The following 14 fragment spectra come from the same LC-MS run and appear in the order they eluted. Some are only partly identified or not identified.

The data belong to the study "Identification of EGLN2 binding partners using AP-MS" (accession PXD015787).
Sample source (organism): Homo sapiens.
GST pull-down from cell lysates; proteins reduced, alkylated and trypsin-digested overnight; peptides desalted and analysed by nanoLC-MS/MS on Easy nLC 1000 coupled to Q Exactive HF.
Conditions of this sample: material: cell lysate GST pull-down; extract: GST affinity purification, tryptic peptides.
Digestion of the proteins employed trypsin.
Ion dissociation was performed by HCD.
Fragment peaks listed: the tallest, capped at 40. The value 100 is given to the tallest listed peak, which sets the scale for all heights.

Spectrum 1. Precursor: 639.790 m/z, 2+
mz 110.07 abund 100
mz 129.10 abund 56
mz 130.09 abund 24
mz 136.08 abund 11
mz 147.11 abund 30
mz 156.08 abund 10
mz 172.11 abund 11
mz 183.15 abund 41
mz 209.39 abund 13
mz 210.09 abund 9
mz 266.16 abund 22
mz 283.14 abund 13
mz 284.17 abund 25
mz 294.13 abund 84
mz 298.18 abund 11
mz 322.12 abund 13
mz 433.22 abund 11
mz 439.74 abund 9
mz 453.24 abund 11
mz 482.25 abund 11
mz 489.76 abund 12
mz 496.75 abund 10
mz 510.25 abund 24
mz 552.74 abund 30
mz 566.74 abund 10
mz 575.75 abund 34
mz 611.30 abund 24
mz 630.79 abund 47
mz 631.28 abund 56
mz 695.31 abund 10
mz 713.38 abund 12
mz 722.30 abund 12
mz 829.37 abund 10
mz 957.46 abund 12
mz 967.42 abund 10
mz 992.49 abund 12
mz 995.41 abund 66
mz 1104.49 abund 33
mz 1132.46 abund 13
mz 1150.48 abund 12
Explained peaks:
y1 +K: 147.11
y2 +H: 284.17
y5 +RLC(cam): 713.38
y7 +ED: 957.46
b2 +(carb)-MF: 322.12
b5 +EDR: 722.30
b7 +LC(cam): 995.41
b8 +H: 1132.46
b8++: 566.74
y1-H2O: 129.10
y1-NH3: 130.09
y2-H2O: 266.16
a2: 294.13
a7: 967.42
p-H2O++: 630.79
p-NH3++: 631.28
immonium H: 110.07
Best candidate: (carb)-MFEDRLC(cam)HK [likely]

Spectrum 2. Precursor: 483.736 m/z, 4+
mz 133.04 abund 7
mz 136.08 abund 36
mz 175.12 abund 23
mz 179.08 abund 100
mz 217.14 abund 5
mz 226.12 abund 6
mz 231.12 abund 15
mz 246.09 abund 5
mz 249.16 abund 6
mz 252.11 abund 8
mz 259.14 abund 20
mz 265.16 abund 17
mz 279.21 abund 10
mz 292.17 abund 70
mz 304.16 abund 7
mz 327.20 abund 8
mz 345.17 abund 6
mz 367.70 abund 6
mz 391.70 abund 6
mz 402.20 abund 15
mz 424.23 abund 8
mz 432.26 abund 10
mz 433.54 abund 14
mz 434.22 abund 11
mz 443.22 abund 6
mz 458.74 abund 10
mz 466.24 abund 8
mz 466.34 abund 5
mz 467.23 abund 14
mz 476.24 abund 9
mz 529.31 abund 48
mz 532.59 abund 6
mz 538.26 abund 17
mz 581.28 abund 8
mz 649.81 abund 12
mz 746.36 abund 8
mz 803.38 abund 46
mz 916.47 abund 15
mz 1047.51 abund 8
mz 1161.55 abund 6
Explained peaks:
y1 +R: 175.12
y2 +E: 304.16
y3 +K: 432.26
y4 +P: 529.31
y4++: 265.16
y5++ +C(cam): 345.17
y6 +G: 746.36
y7 +G: 803.38
y7++: 402.20
y8 +L: 916.47
y8++: 458.74
y9 +M: 1047.51
y10 +N: 1161.55
y10++: 581.28
y11++ +H: 649.81
y11+++: 433.54
y12+++ +K: 476.24
y14+++ +AD: 538.26
b7++: 443.22
a1: 179.08
a2: 292.17
internal NM: 246.09
internal HN: 252.11
immonium C(cam): 133.04
immonium Y: 136.08
Best candidate: (carb)-YIADKHNMLGGC(cam)PKER [likely]; or YIADK(carb)HNMLGGC(cam)PKER [unlikely]
Same sequence; the site is what is uncertain.

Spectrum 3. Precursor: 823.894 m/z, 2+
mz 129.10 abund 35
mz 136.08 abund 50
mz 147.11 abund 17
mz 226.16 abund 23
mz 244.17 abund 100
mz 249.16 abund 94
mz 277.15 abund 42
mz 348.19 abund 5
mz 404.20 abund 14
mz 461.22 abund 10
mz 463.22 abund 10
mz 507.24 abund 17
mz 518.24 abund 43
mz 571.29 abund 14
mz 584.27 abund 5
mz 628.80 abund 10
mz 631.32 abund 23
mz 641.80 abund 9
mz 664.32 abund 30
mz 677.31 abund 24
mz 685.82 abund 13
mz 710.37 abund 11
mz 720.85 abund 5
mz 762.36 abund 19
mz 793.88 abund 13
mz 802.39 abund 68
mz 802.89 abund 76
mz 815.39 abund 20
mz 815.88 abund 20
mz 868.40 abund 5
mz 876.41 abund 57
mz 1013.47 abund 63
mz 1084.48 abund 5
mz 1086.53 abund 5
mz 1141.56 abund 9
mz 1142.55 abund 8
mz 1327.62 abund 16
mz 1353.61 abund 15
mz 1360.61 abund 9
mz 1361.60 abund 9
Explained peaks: no ion series assigned
Best candidate: no confident match

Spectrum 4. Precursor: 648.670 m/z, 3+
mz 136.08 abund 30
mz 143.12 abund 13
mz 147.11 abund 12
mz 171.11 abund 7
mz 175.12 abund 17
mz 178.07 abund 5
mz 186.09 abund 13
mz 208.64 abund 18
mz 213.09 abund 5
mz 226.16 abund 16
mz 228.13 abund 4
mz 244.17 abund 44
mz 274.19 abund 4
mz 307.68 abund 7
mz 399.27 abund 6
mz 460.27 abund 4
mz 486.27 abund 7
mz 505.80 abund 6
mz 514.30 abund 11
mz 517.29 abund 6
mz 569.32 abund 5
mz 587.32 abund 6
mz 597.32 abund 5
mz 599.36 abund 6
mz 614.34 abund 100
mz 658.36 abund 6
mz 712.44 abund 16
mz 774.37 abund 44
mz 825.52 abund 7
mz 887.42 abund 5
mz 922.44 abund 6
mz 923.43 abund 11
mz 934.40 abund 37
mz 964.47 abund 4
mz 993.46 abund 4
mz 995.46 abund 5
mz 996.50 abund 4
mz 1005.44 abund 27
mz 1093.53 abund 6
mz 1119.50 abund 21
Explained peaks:
y1 +R: 175.12
y2 +V: 274.19
y3 +W: 460.27
y4 +G: 517.29
y5 +P: 614.34
y5++: 307.68
y6 +C(cam): 774.37
y7 +C(cam): 934.40
y8 +A: 1005.44
y9 +N: 1119.50
b4: 486.27
b5 +I: 599.36
b6 +L: 712.44
b7 +L: 825.52
b9++ +NA: 505.80
y5-NH3: 597.32
internal NA: 186.09
internal LN: 228.13
Best candidate: (cam)-KGDKILLNAC(cam)C(cam)PGWVR [likely]

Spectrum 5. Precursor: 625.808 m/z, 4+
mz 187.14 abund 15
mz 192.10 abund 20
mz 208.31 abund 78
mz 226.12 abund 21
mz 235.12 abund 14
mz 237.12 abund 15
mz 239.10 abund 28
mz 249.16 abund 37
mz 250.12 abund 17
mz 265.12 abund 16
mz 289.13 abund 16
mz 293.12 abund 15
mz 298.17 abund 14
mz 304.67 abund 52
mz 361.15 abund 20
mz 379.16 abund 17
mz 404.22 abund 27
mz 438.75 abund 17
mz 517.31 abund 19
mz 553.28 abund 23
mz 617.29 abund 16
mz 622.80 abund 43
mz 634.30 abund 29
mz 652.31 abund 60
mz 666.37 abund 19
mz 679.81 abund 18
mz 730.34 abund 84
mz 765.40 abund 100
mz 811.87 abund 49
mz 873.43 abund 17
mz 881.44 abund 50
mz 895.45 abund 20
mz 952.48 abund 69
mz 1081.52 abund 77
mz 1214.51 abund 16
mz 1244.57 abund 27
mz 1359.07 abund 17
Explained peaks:
y7: 881.44
y8 +A: 952.48
y9 +E: 1081.52
y10 +Y: 1244.57
y10++: 622.80
y11++ +N: 679.81
y12++ +T: 730.34
y13++ +Y: 811.87
b2 +C(cam)K: 289.13
b5 +YIS: 652.31
b6 +L: 765.40
b5-H2O: 634.30
internal YT-CO: 237.12
internal YT: 265.12
internal YTN-H2O: 361.15
internal YTN: 379.16
Best candidate: C(cam)KYISLIYTNYEAGK(cam)DDYVK [unlikely]; or C(cam)KYISLIYTNYEAGKDD(cam)YVK [unlikely]; or C(cam)KYISLIYTNYEAGKD(cam)DYVK [unlikely]
Same sequence; the site is what is uncertain.

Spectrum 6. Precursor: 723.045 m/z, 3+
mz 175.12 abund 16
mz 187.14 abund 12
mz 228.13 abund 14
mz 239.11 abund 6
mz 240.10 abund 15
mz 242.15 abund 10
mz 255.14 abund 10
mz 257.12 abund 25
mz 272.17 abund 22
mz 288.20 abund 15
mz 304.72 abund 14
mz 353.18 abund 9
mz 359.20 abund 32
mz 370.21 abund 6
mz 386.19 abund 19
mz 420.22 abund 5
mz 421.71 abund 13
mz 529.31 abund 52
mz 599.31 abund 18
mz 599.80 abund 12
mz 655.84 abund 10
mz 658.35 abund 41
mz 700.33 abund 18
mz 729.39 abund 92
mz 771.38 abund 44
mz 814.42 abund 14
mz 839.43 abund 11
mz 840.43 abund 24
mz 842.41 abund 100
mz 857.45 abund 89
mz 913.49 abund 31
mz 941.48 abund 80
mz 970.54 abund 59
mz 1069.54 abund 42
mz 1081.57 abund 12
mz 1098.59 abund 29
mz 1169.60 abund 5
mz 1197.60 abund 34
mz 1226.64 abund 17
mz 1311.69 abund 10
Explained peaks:
y1 +R: 175.12
y2 +P: 272.17
y3 +S: 359.20
y5 +GL: 529.31
y6 +E: 658.35
y7 +A: 729.39
y8 +Q: 857.45
y9 +L: 970.54
y10 +Q: 1098.59
y11 +Q: 1226.64
b6: 700.33
b7 +A: 771.38
b7++: 386.19
b8 +A: 842.41
b8++: 421.71
b9 +V: 941.48
b10 +Q: 1069.54
b11 +Q: 1197.60
b11++: 599.31
b12++ +L: 655.84
y2-NH3: 255.14
y4-NH3++: 228.13
y8-H2O: 839.43
y8-NH3: 840.43
y8-H2O++: 420.22
y10-NH3: 1081.57
b2-H2O: 240.10
a8: 814.42
a9: 913.49
a11: 1169.60
internal QL: 242.15
internal QQ: 257.12
internal QQL: 370.21
Best candidate: (carb)-DVTRGQAAVQQLQAEGLSPR [likely]

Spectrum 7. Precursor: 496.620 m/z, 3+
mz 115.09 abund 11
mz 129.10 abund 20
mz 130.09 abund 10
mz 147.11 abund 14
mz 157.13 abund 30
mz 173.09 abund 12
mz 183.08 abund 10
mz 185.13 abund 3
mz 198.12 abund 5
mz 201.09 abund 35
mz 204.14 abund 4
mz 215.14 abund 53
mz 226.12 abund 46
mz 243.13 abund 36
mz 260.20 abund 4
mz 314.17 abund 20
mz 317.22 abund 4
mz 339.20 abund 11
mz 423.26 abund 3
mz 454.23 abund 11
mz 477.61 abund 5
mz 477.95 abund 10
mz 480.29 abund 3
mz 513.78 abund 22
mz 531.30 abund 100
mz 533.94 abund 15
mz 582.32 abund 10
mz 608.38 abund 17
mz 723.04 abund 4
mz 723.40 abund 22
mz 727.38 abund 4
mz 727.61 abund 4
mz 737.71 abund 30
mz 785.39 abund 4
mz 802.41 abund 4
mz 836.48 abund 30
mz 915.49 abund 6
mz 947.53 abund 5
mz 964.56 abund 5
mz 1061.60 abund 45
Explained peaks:
y1 +K: 147.11
y2 +L: 260.20
y3 +Y: 423.26
y4 +K(cam): 608.38
y5 +D: 723.40
y6 +I: 836.48
y7 +Q: 964.56
y8 +P: 1061.60
y8++: 531.30
b2 +IE: 243.13
b3 +A: 314.17
y1-H2O: 129.10
y1-NH3: 130.09
y7-NH3: 947.53
a2: 215.14
internal AI-CO: 157.13
internal EA-CO: 173.09
internal EA-H2O: 183.08
internal AI: 185.13
internal PQ-CO: 198.12
internal EA: 201.09
internal PQ: 226.12
internal IPQ: 339.20
internal PQID: 454.23
internal PQIDK(cam)Y: 802.41
Best candidate: IEAIPQIDK(cam)YLK [likely]

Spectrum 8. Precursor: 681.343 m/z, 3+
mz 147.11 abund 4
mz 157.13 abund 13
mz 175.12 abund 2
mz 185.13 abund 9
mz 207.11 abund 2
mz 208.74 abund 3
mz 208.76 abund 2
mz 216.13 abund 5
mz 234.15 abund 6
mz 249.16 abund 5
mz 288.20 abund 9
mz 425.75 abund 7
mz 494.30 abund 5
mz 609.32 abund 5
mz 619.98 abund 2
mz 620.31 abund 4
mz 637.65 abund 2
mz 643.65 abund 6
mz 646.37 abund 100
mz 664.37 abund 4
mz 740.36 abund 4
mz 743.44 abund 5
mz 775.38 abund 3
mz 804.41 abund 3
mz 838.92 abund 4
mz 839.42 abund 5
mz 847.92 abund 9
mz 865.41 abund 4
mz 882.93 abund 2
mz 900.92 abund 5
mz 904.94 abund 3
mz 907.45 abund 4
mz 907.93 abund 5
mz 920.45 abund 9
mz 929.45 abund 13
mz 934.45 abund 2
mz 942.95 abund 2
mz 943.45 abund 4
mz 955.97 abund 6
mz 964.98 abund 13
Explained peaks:
y1 +K: 147.11
y2 +S: 234.15
y4 +FL: 494.30
y5 +D: 609.32
y12++: 740.36
y13++ +K: 804.41
y14++ +S: 847.92
y15++ +Y: 929.45
y15+++: 619.98
y16++ +A: 964.98
y16+++: 643.65
b2 +IA: 185.13
b15++: 904.94
y2-H2O: 216.13
y14-H2O++: 838.92
y14-NH3++: 839.42
y15-H2O++: 920.45
y16-H2O++: 955.97
a2: 157.13
y15+++ isotope: 620.31
Best candidate: IAYSKDFETLKVDFLSK with a calcium ion in place of two protons (+37.947 Da) (unlocalised) [probable]

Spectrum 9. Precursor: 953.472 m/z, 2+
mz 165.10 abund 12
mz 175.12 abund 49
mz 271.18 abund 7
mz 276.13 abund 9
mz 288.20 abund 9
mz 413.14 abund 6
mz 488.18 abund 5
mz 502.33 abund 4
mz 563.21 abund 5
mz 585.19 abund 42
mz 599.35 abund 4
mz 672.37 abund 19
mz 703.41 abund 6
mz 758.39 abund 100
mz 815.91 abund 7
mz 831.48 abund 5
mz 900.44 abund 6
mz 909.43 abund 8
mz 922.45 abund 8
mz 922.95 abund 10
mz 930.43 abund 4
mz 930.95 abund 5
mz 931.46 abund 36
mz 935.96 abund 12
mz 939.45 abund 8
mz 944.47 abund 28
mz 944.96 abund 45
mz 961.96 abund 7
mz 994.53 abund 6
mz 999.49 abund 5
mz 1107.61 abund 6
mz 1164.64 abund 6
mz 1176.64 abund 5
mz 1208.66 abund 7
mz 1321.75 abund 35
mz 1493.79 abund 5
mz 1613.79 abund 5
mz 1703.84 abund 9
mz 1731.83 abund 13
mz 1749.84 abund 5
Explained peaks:
y1 +R: 175.12
y2 +L: 288.20
y4 +TI: 502.33
y6 +SN: 703.41
y7 +Q: 831.48
y8 +Y: 994.53
y9 +L: 1107.61
y10 +T: 1208.66
y11 +L: 1321.75
y13 +GD: 1493.79
y14++ +D(na): 815.91
b2 +FQ: 276.13
b3 +D(na): 413.14
b5 +GD: 585.19
b15: 1731.83
y2-NH3: 271.18
y5-NH3: 599.35
y14-NH3: 1613.79
a15: 1703.84
p-H2O++: 944.47
p-NH3++: 944.96
Best candidate: FQDGDLTLYQSNTILR, carrying a sodium ion in place of a proton (+21.982 Da) at an undetermined site [probable]

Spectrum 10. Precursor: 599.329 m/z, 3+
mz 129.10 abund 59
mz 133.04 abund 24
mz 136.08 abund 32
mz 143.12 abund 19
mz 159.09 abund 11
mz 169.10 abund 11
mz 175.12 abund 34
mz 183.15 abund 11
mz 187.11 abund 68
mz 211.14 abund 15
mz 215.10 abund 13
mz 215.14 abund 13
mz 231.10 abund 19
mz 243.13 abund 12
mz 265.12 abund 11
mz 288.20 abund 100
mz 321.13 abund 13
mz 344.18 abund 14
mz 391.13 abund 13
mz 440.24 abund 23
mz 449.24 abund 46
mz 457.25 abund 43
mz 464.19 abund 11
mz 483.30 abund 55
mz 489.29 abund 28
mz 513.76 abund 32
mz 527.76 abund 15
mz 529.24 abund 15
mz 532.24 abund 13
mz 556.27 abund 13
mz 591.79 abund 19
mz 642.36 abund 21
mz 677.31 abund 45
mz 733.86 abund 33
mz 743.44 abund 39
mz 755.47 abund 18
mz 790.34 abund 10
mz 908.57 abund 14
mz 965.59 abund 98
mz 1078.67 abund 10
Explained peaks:
y1 +R: 175.12
y4 +PQG: 457.25
y8: 965.59
y8++: 483.30
y9 +L: 1078.67
b2 +DV: 215.10
a2: 187.11
internal TEL: 344.18
internal C(cam)TE: 391.13
immonium C(cam): 133.04
Best candidate: DVC(cam)TELLPLIK(cam)PQGR [possible]

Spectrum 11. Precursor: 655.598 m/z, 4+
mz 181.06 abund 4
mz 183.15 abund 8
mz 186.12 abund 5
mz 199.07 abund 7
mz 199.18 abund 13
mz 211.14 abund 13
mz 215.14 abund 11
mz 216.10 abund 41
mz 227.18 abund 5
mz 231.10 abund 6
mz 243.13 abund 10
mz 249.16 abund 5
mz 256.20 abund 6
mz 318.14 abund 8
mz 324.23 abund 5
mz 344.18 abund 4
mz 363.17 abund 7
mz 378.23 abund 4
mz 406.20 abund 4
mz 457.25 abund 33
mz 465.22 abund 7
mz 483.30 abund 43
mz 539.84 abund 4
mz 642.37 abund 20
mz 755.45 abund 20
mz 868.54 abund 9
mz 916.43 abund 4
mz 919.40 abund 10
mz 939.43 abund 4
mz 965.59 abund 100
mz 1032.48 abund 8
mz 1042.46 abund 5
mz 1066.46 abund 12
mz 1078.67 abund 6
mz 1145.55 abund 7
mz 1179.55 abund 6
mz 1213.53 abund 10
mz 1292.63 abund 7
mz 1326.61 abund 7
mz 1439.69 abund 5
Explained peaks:
y4: 457.25
y5 +K(cam): 642.37
y6 +I: 755.45
y6++: 378.23
y7 +L: 868.54
y8 +P: 965.59
y8++: 483.30
y9 +L: 1078.67
y9++: 539.84
b2 +TN: 216.10
b3 +F: 363.17
b8: 939.43
b2-NH3: 199.07
internal LP-CO: 183.15
internal LL-CO: 199.18
internal LP: 211.14
internal EL-CO: 215.14
internal LL: 227.18
internal TE: 231.10
internal EL: 243.13
internal LLP: 324.23
internal TEL: 344.18
Best candidate: TNFFGTRDVC(cam)TELLPLIK(cam)PQGR [possible]

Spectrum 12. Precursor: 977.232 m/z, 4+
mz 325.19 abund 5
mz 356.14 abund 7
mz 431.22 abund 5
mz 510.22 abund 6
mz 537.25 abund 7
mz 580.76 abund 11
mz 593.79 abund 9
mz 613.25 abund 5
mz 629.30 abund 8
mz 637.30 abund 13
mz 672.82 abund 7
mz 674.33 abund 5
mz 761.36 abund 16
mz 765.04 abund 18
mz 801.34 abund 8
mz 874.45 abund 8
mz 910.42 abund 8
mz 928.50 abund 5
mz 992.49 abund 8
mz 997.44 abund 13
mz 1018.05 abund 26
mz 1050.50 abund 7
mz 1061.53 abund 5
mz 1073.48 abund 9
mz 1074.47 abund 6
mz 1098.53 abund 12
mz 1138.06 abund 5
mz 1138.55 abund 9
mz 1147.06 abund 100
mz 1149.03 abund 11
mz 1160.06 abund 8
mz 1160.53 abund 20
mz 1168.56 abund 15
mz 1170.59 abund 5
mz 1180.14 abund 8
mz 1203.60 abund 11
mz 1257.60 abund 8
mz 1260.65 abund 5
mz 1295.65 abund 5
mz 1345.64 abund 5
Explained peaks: no ion series assigned
Best candidate: unassigned

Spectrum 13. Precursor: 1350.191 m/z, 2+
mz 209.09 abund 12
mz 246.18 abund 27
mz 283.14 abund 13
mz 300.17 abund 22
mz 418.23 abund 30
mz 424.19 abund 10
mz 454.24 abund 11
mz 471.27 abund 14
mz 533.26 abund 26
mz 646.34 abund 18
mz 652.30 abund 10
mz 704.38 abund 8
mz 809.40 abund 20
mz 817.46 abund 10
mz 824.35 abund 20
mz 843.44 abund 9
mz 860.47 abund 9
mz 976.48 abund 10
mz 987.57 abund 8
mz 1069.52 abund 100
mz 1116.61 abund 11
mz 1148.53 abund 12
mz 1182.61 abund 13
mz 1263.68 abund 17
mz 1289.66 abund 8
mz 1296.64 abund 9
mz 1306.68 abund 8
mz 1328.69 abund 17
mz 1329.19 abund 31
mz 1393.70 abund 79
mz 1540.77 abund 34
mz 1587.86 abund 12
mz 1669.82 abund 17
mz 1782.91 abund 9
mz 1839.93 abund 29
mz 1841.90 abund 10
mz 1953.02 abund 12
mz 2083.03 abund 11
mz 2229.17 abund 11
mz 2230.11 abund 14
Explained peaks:
y2 +VK: 246.18
y4 +GD: 418.23
y5 +D: 533.26
y6 +I: 646.34
y7 +Y: 809.40
y9 +PY: 1069.52
y10 +L: 1182.61
y11 +N: 1296.64
y12 +P: 1393.70
y13 +F: 1540.77
y14 +E: 1669.82
y15 +L: 1782.91
y16 +G: 1839.93
y17 +L: 1953.02
b6: 860.47
b10: 1306.68
b6-NH3: 843.44
b10-NH3: 1289.66
internal PYY: 424.19
internal PYYID: 652.30
Best candidate: NKK(succ)FELGLEFPNLPYYIDGDVK [possible]; or NK(succ)KFELGLEFPNLPYYIDGDVK [possible]
Same sequence; the site is what is uncertain.

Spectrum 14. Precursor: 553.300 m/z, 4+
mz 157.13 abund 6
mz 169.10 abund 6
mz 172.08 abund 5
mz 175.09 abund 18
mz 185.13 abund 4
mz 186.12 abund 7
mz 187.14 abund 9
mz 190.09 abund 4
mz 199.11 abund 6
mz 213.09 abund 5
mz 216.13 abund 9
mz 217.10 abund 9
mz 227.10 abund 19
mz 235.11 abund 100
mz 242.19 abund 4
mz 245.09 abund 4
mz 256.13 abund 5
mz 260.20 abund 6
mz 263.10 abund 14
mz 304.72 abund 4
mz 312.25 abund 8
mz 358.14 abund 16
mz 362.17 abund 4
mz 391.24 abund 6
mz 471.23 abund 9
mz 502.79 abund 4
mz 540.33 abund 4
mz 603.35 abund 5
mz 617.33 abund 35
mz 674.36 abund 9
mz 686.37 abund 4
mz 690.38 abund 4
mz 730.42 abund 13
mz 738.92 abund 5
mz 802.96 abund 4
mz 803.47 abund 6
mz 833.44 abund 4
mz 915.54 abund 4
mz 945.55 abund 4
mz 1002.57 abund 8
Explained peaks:
y2 +LK: 260.20
y3 +M: 391.24
y5 +PE: 617.33
y6 +L: 730.42
y7 +K(cam): 915.54
y8 +S: 1002.57
y12++: 738.92
y13++ +K: 802.96
b2 +DF: 263.10
b7: 833.44
y2-H2O: 242.19
b2-H2O: 245.09
a2: 235.11
internal PE-CO: 199.11
internal PE: 227.10
internal PEM: 358.14
internal VDF: 362.17
internal LPEM: 471.23
y13++ isotope: 803.47
Best candidate: DFETLKVDFLSK(cam)LPEMLK [possible]; or DFETLKVD(cam)FLSKLPEMLK [unlikely]; or DFETLK(cam)VDFLSKLPEMLK [unlikely]
Same sequence; the site is what is uncertain.